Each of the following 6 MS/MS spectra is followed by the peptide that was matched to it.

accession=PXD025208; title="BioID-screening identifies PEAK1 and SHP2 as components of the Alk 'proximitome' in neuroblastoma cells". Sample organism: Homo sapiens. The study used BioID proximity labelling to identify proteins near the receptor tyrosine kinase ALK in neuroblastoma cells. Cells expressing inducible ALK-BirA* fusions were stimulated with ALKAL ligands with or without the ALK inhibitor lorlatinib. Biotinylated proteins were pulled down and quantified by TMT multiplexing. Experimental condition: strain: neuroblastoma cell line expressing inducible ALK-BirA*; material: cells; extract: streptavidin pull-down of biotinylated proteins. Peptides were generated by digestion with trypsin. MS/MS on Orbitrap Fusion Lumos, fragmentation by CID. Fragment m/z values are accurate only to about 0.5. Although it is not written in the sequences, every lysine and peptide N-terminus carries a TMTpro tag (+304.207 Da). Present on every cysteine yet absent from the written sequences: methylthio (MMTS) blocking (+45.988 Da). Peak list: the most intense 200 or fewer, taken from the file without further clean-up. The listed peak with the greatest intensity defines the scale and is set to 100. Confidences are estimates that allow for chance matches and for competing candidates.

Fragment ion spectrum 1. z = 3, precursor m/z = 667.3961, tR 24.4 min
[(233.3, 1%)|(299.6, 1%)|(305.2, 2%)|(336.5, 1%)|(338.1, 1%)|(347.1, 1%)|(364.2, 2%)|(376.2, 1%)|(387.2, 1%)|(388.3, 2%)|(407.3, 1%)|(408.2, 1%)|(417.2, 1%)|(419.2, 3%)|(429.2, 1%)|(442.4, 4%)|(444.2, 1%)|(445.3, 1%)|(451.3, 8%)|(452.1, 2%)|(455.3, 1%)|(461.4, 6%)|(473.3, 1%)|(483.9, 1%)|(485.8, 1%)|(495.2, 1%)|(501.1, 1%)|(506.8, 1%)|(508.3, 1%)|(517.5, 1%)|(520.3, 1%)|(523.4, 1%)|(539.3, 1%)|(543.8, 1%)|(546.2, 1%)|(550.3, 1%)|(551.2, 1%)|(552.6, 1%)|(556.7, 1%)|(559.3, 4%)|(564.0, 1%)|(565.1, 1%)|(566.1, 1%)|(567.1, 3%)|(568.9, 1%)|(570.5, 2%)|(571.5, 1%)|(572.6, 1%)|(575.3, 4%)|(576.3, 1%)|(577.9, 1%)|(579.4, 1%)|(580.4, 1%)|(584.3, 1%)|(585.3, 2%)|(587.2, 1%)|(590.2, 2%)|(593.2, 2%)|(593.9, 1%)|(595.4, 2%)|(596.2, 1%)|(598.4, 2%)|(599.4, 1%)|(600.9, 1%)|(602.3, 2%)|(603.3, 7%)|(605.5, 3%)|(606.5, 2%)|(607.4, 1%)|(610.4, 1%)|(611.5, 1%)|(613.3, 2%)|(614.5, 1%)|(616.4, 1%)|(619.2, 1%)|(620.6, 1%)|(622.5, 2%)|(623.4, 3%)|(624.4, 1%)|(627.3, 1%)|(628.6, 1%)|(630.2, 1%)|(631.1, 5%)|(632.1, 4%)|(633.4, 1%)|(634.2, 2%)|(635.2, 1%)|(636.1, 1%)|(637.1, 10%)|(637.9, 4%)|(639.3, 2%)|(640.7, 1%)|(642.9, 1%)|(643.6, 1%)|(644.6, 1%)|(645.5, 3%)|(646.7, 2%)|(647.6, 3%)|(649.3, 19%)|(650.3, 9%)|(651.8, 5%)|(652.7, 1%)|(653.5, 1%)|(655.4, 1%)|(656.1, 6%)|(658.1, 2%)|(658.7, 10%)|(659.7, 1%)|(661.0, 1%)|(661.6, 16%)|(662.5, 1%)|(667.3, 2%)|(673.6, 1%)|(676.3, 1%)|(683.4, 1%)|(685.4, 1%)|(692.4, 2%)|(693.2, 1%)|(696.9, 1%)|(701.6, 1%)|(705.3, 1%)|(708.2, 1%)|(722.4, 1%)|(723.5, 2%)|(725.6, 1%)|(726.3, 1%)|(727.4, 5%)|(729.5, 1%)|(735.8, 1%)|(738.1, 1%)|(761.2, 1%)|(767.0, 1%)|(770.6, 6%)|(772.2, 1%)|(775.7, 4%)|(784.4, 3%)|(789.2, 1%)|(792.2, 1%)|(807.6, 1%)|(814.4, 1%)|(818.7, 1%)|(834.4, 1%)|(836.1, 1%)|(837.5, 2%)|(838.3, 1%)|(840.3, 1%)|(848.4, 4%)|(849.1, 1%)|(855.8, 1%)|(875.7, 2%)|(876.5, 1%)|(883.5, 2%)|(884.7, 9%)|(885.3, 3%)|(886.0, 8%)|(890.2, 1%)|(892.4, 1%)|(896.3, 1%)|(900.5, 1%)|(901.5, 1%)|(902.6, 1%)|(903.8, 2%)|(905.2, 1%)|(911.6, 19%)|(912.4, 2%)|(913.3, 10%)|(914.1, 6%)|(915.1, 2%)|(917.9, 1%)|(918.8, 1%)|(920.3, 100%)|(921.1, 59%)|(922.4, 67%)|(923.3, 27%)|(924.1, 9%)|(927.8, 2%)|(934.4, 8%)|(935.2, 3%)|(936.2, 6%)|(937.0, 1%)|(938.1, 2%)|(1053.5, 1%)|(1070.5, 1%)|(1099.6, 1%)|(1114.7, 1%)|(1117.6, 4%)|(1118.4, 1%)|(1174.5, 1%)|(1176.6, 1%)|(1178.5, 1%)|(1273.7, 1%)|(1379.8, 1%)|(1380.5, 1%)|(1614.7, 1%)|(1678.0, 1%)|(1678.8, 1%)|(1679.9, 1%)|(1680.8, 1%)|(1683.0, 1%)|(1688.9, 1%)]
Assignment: RHESSSEKK
Confidence: 0.90
Mods: only the fixed ones
Peak identities:
y1	451.3
y6^2+	637.1
y8^2+	770.6
b1	461.4
b3	727.4
b7	1117.6
b7^2+	559.3
b8^2+	775.7
precursor-H2O^3+	661.6
y1 13C	452.1
b7 13C	1118.4

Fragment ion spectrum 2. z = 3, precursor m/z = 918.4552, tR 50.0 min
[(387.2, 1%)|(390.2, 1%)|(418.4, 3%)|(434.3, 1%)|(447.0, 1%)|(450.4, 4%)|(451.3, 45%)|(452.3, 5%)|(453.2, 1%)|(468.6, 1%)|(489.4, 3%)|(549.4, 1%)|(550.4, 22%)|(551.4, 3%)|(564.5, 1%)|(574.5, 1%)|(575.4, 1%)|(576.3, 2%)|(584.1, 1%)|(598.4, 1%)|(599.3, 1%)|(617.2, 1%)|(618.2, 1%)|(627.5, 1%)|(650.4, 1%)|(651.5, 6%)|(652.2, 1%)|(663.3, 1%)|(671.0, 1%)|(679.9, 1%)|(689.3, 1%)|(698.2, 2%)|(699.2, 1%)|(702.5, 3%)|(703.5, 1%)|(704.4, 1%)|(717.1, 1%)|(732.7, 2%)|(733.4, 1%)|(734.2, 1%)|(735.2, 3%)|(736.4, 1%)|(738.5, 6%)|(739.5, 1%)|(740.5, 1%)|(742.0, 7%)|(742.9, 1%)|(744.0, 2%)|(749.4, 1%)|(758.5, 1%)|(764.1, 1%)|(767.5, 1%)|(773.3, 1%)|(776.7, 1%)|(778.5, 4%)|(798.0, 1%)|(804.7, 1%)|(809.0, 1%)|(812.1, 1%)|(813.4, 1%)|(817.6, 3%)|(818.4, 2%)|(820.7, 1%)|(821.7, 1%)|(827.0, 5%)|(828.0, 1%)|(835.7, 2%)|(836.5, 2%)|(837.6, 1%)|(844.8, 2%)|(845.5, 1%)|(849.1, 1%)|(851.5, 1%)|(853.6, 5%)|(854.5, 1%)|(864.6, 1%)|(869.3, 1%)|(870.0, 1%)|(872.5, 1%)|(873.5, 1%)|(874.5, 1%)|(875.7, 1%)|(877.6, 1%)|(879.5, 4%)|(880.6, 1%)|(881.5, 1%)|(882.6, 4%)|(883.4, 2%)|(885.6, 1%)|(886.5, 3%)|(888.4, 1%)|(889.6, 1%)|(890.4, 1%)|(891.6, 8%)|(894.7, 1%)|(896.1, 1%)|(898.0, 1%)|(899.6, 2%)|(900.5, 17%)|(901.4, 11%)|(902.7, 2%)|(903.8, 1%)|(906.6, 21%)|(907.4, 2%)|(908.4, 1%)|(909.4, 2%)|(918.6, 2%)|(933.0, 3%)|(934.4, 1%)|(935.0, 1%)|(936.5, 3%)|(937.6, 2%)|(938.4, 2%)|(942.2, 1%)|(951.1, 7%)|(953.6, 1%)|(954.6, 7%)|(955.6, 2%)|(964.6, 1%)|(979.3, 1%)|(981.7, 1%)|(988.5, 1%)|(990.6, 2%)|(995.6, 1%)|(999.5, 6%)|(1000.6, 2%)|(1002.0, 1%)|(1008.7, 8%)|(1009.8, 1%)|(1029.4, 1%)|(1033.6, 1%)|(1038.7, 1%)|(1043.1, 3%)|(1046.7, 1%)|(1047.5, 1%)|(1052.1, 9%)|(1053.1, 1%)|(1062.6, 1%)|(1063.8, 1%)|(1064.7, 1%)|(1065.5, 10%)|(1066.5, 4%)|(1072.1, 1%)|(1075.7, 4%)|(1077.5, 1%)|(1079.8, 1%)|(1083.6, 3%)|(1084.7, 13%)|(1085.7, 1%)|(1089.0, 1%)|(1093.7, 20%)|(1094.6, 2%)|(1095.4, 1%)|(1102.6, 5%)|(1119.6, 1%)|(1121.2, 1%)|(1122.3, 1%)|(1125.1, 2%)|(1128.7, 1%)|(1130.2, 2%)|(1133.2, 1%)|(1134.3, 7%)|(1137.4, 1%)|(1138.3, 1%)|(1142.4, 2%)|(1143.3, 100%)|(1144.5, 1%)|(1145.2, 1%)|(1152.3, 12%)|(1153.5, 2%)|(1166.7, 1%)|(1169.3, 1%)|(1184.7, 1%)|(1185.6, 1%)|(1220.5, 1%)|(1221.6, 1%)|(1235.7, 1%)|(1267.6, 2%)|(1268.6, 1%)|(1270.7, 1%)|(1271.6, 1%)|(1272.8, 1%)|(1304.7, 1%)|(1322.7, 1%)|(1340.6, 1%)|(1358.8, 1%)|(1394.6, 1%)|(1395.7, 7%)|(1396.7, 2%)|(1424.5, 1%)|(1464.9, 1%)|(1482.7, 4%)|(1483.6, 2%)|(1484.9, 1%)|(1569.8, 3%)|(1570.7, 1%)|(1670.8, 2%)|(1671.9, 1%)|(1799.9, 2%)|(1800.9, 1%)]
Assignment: LASSDTGESDQSSTETDSTVK
Confidence: 0.99
Mods: only the fixed ones
Peak identities:
y1	451.3
y2	550.4
y3	651.5
y4	738.5
y5	853.6
y6	954.6
y7	1083.6
y11^2+	744.0
y14^2+	909.4
b1	418.4
b2	489.4
b5	778.5
b6	879.5
b8	1065.5
b10	1267.6
b11	1395.7
b12	1482.7
b12^2+	742.0
b13	1569.8
b14	1670.8
b15	1799.9
b16^2+	951.1
b17^2+	1008.7
b18^2+	1052.1
b19^2+	1102.6
b20^2+	1152.3
b14-H2O^2+	827.0
b15-H2O^2+	891.6
b17-H2O^2+	999.5
b18-H2O^2+	1043.1
b19-H2O^2+	1093.7
b20-H2O^2+	1143.3
b15^2+ or y14-H2O^2+	900.5
y1 13C	452.3
y2 13C	551.4
y4 13C	739.5
y5 13C	854.5
b6 13C	880.6
y6 13C	955.6
b10 13C	1268.6
b11 13C	1396.7
b12 13C	1483.6
b13 13C	1570.7
b14 13C	1671.9
b15 13C	1800.9

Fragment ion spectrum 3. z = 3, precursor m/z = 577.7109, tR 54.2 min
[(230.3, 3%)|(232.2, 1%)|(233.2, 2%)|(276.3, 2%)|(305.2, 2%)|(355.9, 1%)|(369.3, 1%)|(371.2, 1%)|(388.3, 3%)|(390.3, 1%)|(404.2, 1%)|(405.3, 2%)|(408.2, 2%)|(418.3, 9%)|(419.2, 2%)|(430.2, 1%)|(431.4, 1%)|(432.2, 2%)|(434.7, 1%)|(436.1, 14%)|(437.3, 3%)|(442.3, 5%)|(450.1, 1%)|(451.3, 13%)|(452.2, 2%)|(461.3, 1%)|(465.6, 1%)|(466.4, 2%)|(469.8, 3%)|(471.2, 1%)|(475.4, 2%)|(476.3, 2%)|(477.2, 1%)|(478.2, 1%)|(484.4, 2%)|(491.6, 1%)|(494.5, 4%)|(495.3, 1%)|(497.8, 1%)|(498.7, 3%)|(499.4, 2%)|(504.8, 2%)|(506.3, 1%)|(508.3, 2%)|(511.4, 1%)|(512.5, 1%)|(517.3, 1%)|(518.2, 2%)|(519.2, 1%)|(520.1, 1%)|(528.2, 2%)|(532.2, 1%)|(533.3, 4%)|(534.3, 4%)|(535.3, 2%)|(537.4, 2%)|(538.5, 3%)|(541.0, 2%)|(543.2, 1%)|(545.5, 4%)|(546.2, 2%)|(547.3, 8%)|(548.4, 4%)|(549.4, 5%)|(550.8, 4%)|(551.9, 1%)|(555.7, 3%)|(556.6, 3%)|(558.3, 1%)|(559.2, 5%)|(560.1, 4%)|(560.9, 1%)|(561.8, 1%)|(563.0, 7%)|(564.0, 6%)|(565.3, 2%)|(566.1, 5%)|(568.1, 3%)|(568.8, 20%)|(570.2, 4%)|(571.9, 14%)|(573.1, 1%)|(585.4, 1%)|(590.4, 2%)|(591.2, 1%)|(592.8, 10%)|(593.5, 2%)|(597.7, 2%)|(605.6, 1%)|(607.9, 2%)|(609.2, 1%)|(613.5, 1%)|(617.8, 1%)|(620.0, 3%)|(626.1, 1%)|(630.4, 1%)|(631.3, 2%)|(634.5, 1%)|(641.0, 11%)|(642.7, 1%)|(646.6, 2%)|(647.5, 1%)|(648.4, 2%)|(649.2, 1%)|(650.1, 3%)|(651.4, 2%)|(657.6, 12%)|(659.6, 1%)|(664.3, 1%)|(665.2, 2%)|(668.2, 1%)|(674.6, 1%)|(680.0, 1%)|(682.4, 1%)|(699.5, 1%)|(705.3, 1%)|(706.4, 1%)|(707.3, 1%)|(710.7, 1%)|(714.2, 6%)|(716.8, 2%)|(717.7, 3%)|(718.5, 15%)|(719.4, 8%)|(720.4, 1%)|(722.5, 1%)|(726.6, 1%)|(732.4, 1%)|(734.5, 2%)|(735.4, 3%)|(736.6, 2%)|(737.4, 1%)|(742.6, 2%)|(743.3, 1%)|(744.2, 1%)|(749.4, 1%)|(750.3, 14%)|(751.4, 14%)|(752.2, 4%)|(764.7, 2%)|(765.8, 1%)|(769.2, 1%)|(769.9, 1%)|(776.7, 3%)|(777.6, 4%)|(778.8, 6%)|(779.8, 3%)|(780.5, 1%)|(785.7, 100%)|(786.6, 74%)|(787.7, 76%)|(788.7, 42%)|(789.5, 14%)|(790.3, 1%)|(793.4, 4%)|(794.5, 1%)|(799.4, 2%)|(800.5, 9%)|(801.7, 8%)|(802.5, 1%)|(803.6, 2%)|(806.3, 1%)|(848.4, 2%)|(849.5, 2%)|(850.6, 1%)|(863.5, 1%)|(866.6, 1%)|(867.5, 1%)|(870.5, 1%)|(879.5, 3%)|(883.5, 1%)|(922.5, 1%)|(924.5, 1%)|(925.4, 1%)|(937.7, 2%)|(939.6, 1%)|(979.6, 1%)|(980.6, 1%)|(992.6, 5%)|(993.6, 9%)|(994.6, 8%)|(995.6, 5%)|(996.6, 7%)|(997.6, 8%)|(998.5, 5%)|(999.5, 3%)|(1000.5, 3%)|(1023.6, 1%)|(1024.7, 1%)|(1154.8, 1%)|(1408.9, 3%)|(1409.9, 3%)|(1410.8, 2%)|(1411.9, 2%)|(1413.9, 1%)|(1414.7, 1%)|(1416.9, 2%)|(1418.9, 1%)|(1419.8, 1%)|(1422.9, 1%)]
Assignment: LESTLKK
Confidence: 0.90
Mods: only the fixed ones
Peak identities:
y1	451.3
y3	996.6
y4^2+	549.4
y5^2+	592.8
y6^2+	657.6
b1	418.3
b2	547.3
b4	735.4
b5	848.4
b6^2+	641.0
precursor-H2O^3+	571.9
b1 13C	419.2
y1 13C	452.2

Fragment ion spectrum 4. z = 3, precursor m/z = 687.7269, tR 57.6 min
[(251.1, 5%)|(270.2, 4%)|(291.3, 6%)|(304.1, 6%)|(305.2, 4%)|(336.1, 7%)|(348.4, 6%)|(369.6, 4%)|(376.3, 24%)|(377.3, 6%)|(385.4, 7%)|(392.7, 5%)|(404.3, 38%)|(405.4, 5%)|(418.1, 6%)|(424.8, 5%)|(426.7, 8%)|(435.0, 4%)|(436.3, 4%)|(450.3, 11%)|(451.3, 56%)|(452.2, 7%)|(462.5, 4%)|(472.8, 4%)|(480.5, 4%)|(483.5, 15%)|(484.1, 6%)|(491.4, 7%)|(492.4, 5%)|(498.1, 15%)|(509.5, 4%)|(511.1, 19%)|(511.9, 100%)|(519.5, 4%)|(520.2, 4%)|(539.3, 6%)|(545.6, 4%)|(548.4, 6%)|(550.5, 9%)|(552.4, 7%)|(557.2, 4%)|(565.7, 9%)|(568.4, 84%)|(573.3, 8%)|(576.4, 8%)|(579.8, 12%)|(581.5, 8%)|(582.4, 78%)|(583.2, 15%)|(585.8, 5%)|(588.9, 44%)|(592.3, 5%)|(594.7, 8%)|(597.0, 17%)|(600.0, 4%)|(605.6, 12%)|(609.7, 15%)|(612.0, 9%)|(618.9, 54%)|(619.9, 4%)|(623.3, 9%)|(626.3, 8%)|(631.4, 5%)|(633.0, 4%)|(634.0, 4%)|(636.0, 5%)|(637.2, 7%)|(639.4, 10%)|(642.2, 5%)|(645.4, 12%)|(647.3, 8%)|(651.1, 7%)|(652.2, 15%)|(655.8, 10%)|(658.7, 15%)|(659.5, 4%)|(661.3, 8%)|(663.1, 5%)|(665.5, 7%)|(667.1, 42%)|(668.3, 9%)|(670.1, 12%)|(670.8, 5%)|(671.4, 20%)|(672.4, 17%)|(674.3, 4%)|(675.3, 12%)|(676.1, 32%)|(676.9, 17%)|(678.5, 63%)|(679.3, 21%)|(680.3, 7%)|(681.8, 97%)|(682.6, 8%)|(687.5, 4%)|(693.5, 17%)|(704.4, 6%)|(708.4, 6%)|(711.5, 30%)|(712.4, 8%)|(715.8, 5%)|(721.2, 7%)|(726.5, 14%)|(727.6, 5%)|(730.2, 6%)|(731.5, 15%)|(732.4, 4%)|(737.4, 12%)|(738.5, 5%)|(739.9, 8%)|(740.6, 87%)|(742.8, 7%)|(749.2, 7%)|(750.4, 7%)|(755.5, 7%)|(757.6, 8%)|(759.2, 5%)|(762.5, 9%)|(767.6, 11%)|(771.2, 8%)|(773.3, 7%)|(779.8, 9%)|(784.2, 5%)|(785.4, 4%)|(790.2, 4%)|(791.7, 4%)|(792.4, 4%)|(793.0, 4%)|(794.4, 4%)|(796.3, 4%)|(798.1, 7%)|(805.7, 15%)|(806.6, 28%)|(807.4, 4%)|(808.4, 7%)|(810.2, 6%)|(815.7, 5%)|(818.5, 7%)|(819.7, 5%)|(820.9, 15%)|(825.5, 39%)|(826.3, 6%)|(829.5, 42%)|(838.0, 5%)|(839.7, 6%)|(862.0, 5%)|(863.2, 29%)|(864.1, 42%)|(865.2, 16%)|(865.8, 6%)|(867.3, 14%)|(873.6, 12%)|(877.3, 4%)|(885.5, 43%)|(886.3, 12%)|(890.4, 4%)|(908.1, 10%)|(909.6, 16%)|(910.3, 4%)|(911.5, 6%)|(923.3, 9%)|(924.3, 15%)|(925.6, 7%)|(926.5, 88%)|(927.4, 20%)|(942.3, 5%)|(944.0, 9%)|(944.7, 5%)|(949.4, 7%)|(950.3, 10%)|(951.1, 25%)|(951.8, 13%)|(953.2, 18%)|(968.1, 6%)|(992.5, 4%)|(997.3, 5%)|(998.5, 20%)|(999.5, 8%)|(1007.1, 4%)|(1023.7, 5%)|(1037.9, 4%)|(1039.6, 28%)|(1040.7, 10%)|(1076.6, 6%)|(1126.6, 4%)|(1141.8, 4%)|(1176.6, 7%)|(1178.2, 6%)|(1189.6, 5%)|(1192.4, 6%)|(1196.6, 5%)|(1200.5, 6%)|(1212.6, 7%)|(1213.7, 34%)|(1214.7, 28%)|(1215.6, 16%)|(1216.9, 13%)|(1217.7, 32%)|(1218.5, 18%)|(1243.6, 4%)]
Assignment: VPSTPVHLTNEMK
Confidence: 0.99
Mods: only the fixed ones
Peak identities:
y1	451.3
y2	582.4
y3	711.5
y4	825.5
y5	926.5
y6	1039.6
y7	1176.6
y7^2+	588.9
y10^2+	737.4
y12^2+	829.5
b1	404.3
b6	885.5
b7^2+	511.9
b8^2+	568.4
b9^2+	618.9
b10^2+	676.1
b11^2+	740.6
b4-H2O	671.4
b10-H2O^2+	667.1
b11-H2O^2+	731.5
a1	376.3
precursor-H2O^3+	681.8
b1 13C	405.4
y1 13C	452.2
y2 13C	583.2
y3 13C	712.4
b6 13C	886.3
y5 13C	927.4
y6 13C	1040.7

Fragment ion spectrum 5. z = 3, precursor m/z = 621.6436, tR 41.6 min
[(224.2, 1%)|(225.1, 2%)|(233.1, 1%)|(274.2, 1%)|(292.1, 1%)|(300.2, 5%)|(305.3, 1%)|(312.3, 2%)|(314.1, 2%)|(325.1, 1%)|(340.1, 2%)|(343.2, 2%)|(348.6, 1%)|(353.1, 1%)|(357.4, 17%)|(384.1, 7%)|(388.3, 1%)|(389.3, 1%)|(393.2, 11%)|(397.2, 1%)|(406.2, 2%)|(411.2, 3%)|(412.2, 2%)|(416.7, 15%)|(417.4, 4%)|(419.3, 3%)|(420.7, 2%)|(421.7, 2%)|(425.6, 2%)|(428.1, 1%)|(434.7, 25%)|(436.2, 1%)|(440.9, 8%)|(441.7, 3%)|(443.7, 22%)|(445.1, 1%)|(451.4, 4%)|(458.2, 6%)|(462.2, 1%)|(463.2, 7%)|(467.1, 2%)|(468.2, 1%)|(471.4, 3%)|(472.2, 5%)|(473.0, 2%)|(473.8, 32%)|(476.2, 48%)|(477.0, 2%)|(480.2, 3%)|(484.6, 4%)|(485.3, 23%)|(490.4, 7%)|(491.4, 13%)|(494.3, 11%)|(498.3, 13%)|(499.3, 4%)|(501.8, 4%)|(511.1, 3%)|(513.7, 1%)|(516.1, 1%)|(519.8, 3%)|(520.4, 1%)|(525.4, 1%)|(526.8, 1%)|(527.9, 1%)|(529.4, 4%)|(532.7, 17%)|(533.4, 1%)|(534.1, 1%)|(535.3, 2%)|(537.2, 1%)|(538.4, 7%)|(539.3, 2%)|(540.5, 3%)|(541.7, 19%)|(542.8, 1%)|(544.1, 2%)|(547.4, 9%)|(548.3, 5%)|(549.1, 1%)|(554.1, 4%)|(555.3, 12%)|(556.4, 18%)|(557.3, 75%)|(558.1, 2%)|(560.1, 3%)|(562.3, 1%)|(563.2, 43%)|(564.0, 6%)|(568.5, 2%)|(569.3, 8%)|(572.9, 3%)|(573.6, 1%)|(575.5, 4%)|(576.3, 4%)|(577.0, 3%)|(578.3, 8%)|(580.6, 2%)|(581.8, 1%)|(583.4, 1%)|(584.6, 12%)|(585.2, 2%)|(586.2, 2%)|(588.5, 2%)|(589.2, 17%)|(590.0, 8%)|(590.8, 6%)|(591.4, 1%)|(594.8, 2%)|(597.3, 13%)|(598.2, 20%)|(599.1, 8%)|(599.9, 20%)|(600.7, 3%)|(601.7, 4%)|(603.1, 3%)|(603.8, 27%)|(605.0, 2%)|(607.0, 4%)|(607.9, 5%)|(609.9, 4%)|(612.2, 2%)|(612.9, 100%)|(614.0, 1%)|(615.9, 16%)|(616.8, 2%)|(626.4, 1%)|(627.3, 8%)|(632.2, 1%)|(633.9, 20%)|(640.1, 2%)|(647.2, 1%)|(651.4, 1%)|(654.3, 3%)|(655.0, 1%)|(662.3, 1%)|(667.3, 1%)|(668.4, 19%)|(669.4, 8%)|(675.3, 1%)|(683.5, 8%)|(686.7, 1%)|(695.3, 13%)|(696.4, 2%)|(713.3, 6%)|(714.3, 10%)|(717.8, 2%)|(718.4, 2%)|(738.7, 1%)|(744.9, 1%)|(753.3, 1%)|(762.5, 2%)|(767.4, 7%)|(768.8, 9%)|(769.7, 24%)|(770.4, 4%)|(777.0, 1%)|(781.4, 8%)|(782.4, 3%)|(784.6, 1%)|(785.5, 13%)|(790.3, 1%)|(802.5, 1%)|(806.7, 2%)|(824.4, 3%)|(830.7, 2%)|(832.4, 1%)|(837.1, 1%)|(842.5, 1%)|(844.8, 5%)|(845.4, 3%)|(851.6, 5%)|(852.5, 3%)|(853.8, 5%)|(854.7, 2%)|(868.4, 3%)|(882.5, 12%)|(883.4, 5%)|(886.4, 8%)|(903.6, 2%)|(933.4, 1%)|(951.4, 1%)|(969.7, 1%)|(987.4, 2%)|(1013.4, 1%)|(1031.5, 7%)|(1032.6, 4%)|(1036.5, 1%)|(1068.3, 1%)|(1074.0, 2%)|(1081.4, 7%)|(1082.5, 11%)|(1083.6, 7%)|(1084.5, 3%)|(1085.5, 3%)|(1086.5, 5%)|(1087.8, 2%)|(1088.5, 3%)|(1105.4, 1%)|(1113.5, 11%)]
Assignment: SSSEHCTLAVSVHR
Confidence: 0.99
Mods: only the fixed ones
Peak identities:
y2	312.3
y3	411.2
y4	498.3
y5	597.3
y6	668.4
y7	781.4
y8	882.5
y9	1031.5
b4	695.3
b5^2+	416.7
b7	1082.5
b7^2+	541.7
b8^2+	598.2
b9^2+	633.9
b10^2+	683.5
y3-H2O	393.2
b7-H2O^2+	532.7
b8-H2O^2+	589.2
b6^2+ or y13^3+	491.4
precursor-H2O^3+	615.9
y4 13C	499.3
y6 13C	669.4
b4 13C	696.4
y7 13C	782.4
y8 13C	883.4
y9 13C	1032.6
b7 13C	1083.6

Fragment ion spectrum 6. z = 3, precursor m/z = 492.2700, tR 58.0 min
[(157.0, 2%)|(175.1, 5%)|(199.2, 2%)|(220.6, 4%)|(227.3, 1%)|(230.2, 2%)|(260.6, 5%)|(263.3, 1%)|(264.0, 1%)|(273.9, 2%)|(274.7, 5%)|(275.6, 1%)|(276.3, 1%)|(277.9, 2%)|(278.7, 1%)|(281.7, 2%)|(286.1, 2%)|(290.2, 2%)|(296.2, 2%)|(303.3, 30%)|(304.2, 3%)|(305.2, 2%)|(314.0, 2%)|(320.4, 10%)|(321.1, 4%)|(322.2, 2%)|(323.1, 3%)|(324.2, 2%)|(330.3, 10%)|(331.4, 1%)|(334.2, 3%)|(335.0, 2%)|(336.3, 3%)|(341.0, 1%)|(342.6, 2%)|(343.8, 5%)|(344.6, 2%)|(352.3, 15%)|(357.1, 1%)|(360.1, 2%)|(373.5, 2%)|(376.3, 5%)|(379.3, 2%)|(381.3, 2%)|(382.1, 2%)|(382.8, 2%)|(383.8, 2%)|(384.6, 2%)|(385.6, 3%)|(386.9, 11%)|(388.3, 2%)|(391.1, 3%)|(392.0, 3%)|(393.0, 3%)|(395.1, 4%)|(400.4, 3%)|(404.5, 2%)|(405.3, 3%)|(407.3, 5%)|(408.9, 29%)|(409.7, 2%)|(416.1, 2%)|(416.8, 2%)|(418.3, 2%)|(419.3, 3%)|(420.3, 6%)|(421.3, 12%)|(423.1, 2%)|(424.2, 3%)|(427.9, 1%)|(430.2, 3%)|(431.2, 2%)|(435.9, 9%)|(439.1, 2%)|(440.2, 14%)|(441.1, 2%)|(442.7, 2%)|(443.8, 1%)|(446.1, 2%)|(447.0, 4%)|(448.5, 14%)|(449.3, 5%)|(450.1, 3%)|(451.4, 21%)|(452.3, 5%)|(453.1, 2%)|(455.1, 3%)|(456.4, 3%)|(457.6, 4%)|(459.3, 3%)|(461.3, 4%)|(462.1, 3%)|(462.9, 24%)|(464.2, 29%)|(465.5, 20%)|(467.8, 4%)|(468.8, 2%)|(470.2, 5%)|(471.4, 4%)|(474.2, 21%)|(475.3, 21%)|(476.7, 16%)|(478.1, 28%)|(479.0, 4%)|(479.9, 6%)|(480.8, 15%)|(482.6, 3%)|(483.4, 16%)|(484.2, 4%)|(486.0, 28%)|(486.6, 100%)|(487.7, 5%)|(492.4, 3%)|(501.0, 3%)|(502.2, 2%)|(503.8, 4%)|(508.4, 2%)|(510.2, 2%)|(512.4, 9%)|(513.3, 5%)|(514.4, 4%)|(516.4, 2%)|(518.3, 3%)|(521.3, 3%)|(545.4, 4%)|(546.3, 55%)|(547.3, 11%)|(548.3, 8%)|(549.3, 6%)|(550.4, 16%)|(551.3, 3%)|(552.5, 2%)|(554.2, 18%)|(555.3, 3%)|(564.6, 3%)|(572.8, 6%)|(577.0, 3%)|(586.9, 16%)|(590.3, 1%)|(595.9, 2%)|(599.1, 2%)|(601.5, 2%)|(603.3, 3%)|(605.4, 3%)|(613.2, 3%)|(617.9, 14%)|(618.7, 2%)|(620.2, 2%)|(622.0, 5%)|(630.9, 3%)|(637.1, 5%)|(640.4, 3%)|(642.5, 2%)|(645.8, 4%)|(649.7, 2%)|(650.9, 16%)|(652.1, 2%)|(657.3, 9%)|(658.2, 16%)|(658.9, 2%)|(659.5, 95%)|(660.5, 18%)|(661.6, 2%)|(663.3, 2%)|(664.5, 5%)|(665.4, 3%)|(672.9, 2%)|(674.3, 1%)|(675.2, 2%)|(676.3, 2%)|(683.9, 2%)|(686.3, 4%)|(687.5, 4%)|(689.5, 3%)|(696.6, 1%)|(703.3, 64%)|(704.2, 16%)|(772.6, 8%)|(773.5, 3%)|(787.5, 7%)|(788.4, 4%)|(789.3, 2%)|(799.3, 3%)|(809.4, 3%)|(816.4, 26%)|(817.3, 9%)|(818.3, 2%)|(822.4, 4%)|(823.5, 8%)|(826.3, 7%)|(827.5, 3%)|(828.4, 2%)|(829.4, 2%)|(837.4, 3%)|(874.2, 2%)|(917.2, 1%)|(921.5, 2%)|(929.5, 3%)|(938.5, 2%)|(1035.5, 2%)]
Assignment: AVAILCNHQR
Confidence: 0.99
Mods: only the fixed ones
Peak identities:
y1	175.1
y2	303.3
y3	440.2
y4	554.2
y5	703.3
y5^2+	352.3
y6	816.4
y6^2+	408.9
y7	929.5
y7^2+	465.5
y9^2+	550.4
b1	376.3
b2	475.3
b3	546.3
b4	659.5
b4^2+	330.3
b5^2+	386.9
b6	921.5
b8^2+	586.9
b9^2+	650.9
precursor-H2O^3+	486.6
y3 13C	441.1
b3 13C	547.3
y4 13C	555.3
b4 13C	660.5
y5 13C	704.2
y6 13C	817.3